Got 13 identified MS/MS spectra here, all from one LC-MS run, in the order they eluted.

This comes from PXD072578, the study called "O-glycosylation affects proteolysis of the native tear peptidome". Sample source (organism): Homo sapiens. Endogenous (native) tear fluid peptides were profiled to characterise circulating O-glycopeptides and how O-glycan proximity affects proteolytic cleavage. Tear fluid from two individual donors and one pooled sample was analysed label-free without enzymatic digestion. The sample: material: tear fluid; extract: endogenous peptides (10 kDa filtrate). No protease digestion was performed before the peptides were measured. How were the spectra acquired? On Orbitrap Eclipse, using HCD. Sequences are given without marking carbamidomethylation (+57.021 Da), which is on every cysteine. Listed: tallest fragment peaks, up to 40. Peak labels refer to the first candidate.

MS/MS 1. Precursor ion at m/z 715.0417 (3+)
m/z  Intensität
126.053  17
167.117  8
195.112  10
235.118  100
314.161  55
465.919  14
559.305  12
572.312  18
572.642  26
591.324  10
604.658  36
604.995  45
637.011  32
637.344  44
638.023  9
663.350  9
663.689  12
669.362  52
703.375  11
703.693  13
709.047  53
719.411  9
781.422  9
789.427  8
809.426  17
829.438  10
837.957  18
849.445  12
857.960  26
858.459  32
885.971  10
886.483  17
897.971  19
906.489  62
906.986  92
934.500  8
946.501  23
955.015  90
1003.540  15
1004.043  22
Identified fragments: b2 235.118, b3-H2O 314.161, y15^3+ 604.658, y15^3+ M+1 604.995, y16^3+ 637.011, y16^3+ M+1 637.344, y17^3+ 669.362, p-H2O^3+ 709.047, y6 719.411, y13^2+ 809.426, y14-NH3^2+ 849.445, y14^2+ 857.960, y14^2+ M+1 858.459, y15-NH3^2+ 897.971, y15^2+ 906.489, y15^2+ M+1 906.986, y16-NH3^2+ 946.501, y16^2+ 955.015, y17^2+ 1003.540, y17^2+ M+1 1004.043
Proposed sequence: HPPPPPFQNQQRPPRRGH - high, 90%
Share of listed intensity explained: 77%
Species: Homo sapiens

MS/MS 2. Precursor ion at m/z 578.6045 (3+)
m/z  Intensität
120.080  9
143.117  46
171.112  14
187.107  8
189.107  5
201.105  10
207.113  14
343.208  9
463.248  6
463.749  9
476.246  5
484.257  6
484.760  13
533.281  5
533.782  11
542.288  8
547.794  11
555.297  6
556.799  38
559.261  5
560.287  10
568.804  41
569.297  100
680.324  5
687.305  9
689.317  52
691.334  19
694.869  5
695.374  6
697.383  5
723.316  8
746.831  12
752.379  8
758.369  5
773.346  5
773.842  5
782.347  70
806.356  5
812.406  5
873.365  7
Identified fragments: a2 143.117, b2 171.112, y13^2+ 689.317, y7 691.334, y14^2+ 746.831, y15-H2O^2+ 773.346, y15-NH3^2+ 773.842, y15^2+ 782.347, y8 806.356
Proposed sequence: AVADTRDQADGSRASVD - high, 90%
Share of listed intensity explained: 37%
Species: Homo sapiens

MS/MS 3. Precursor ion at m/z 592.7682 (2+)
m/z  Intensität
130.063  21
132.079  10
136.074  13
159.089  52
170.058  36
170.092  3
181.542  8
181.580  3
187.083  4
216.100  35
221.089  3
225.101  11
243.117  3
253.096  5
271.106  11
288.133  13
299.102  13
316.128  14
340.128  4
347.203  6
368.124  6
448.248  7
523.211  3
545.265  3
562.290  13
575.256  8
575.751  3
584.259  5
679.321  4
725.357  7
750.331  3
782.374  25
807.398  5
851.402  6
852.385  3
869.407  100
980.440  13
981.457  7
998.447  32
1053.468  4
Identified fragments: imm Y 136.074, imm W 159.089, internal GY 221.089, a2 288.133, b2 316.128, y3 347.203, y4 448.248, y5-NH3 545.265, y5 562.290, p-NH3^2+ 584.259, y6 725.357, y7 782.374, y8-H2O 851.402, y8-NH3 852.385, y8 869.407, y9-H2O 980.440, y9 998.447
Proposed sequence: WESGYNTRAT - very high, 99%
Share of listed intensity explained: 60%
Species: Homo sapiens

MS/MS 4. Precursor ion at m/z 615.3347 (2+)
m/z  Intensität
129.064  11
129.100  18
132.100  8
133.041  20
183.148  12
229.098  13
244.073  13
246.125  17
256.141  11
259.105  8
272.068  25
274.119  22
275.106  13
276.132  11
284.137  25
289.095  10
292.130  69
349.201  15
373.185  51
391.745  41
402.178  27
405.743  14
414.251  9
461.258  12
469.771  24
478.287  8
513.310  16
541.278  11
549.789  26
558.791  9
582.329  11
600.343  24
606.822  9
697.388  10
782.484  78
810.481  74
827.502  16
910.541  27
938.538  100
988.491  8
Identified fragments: y1 132.100, imm C(cam) 133.041, y2-H2O 274.119, internal QC 289.095, y2 292.130, b6^2+ 349.201, y3-H2O 402.178, b7^2+ 405.743, b8-NH3^2+ 461.258, b8^2+ 469.771, b4 513.310, b9-NH3^2+ 541.278, b9^2+ 549.789, y9^2+ 558.791, b5-H2O 582.329, b5 600.343, p-NH3^2+ 606.822, b6 697.388, a7 782.484, b7 810.481, a8 910.541, b8 938.538, y8 988.491
Proposed sequence: IKRDSPIQCI - very high, 99%
Share of listed intensity explained: 67%
Species: Homo sapiens

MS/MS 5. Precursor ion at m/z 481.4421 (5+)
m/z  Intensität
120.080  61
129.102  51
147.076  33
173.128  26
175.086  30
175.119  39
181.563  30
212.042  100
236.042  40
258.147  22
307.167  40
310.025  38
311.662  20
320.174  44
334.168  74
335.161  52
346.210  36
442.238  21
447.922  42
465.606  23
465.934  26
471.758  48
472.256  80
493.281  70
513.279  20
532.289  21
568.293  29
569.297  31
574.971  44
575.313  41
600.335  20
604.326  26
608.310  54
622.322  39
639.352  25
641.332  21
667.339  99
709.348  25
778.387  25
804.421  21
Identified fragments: imm F 120.080, y1-H2O 129.102, y2-NH3 258.147, y5^2+ 311.662, b7^2+ 334.168, y3 346.210, y4 493.281, y5 622.322, b13^2+ 641.332, b7 667.339, y6 709.348
Proposed sequence: KGMHGGVPGGKQFIENGSEFAQK - high, 90%
Share of listed intensity explained: 33%
Species: Homo sapiens

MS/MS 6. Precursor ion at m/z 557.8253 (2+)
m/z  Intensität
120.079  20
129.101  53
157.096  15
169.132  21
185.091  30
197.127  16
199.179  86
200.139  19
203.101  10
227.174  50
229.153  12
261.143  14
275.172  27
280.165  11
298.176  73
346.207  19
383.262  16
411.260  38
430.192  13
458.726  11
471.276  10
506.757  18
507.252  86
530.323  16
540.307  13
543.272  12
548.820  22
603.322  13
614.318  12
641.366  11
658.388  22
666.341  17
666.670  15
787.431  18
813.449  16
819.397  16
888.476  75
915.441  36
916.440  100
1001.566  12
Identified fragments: a2 199.179, b2 227.174, y3 275.172, y4 346.207, internal TEQA 430.192, y6 530.323, p-H2O^2+ 548.820, y7-NH3 641.366, y7 658.388, y8 787.431, y9 888.476, y10 1001.566
Proposed sequence: LLTEQALAKAG - very high, 99%
Share of listed intensity explained: 34%
Species: Homo sapiens

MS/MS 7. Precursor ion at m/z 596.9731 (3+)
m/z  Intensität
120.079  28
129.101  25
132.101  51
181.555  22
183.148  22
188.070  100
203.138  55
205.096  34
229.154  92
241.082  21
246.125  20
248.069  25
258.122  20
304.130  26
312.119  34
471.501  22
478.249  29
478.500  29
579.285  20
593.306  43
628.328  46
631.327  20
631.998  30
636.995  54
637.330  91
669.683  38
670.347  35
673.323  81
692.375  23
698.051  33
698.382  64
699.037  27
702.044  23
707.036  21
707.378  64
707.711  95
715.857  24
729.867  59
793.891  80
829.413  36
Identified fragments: y1 132.101, y2 203.138, b2 248.069, b10^2+ 593.306, b5-NH3 628.328, b11^2+ 673.323, b12^2+ 729.867, b13^2+ 793.891, b14^2+ 829.413
Proposed sequence: SCIKRDSPIQCIQAI - high, 90%
Share of listed intensity explained: 29%
Species: Homo sapiens

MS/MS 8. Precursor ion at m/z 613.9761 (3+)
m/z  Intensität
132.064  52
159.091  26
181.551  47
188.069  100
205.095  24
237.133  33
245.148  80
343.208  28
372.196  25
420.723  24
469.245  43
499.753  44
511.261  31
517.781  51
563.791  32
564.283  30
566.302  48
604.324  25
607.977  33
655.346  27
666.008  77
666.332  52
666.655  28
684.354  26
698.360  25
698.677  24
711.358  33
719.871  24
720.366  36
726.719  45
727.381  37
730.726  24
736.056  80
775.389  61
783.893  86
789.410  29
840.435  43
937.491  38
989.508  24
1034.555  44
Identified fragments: b7^2+ 372.196, b8^2+ 420.723, b9^2+ 469.245, b10^2+ 517.781, internal PPARSG 566.302, p-H2O^3+ 607.977, b13-NH3^2+ 666.332, b16^2+ 775.389, b8 840.435, b9 937.491, b10 1034.555
Proposed sequence: LVGSKEEPPPARSGSGGGSA - high, 90%
Share of listed intensity explained: 28%
Species: Homo sapiens

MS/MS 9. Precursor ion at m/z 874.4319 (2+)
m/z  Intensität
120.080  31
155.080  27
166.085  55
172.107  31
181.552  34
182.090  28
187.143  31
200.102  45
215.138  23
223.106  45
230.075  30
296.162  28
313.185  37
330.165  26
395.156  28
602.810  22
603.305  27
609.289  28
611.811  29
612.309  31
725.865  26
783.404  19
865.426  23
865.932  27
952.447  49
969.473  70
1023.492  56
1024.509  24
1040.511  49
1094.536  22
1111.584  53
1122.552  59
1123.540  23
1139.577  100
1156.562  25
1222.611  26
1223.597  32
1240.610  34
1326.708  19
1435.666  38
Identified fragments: imm F 120.080, y1 166.085, a2 172.107, b2-H2O 182.090, internal TL-CO 187.143, b2 200.102, internal TL 215.138, y2 223.106, internal DGG 230.075, b3-NH3 296.162, b3 313.185, internal TLD 330.165, y4 395.156, y6 609.289, b12-H2O^2+ 611.811, b12-NH3^2+ 612.309, b14-H2O^2+ 725.865, b7 783.404, p-H2O^2+ 865.426, p-NH3^2+ 865.932, b9-NH3 952.447, b9 969.473, b10-NH3 1023.492, b10 1040.511, a11 1111.584, b11-NH3 1122.552, b11 1139.577, b12-H2O 1222.611, b12-NH3 1223.597, b12 1240.610, y14 1435.666
Proposed sequence: QAIAENRADAVTLDGGF - very high, 99%
Share of listed intensity explained: 84%
Species: Homo sapiens

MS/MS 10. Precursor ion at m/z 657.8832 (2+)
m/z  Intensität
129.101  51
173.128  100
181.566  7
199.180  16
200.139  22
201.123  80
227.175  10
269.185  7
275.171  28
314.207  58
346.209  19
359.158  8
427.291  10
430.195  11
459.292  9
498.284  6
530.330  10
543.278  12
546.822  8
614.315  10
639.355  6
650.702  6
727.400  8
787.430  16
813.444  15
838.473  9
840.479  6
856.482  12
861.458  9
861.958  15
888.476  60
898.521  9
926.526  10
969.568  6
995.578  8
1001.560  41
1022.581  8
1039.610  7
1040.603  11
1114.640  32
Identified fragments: a2 173.128, internal IL-CO 199.180, internal AK 200.139, b2 201.123, internal IL 227.175, y3 275.171, b3 314.207, y4 346.209, internal TEQ 359.158, b4 427.291, internal TEQA 430.195, y5 459.292, y6 530.330, y8 787.430, b8-H2O 838.473, b8 856.482, y9 888.476, b9 969.568, y10 1001.560, b10-H2O 1022.581, b10 1040.603, y11 1114.640
Proposed sequence: SILLTEQALAKAG - very high, 99%
Share of listed intensity explained: 74%
Species: Homo sapiens

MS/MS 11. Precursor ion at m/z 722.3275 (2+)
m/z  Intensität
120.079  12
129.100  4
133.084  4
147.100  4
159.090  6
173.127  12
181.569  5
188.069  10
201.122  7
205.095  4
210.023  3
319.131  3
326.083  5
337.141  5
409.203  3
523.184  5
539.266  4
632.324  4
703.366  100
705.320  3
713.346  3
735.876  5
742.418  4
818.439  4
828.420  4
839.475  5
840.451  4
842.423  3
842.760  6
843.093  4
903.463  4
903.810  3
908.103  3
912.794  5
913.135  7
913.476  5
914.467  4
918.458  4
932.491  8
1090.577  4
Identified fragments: imm W 159.090, y2 326.083, b8 818.439, b9-H2O 914.467, b9 932.491
Proposed sequence: GYRGISLANWM[Oxidation]C - high, 90%
Share of listed intensity explained: 9%
Species: Homo sapiens

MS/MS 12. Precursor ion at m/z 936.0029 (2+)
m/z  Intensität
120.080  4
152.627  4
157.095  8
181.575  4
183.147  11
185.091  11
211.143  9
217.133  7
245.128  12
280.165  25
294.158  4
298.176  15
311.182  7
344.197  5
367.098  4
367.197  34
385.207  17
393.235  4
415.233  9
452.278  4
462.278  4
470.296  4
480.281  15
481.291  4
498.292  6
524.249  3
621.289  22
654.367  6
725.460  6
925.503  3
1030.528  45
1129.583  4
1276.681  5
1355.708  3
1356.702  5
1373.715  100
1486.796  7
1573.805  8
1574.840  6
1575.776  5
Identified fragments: imm F 120.080, a2 157.095, internal PL-CO 183.147, b2 185.091, internal PL 211.143, internal PF-CO 217.133, internal PF 245.128, b3-H2O 280.165, b3 298.176, internal PGR 311.182, internal PFV 344.197, b4-H2O 367.197, b4 385.207, a5 470.296, b5-H2O 480.281, b5 498.292, y6 621.289, internal PFVPGR 654.367, y10 1030.528, y11 1129.583, y12 1276.681, y13-H2O 1355.708, y13-NH3 1356.702, y13 1373.715, y14 1486.796
Proposed sequence: SPLSLPFVPGRVPPSSFS - high, 90%
Share of listed intensity explained: 84%
Species: Homo sapiens

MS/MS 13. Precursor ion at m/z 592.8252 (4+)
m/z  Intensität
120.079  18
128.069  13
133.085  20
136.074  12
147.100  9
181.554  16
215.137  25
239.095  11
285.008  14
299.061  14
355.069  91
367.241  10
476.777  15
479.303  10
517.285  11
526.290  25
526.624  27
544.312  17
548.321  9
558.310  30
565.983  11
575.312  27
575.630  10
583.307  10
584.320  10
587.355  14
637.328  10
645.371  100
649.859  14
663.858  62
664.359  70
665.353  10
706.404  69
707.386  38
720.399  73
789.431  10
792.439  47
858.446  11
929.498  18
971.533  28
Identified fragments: imm F 120.079, imm Y 136.074, b8^2+ 476.777, b13^3+ 526.290, b13^3+ M+1 526.624, y4 548.321, b9^2+ 558.310, b14^3+ 575.312, y5 645.371, b11^2+ 663.858, b11^2+ M+1 664.359, b12^2+ 720.399, y6 792.439, y7 929.498
Proposed sequence: RQPRLFPGYPNLHFPLRPY - high, 90%
Share of listed intensity explained: 51%
Species: Homo sapiens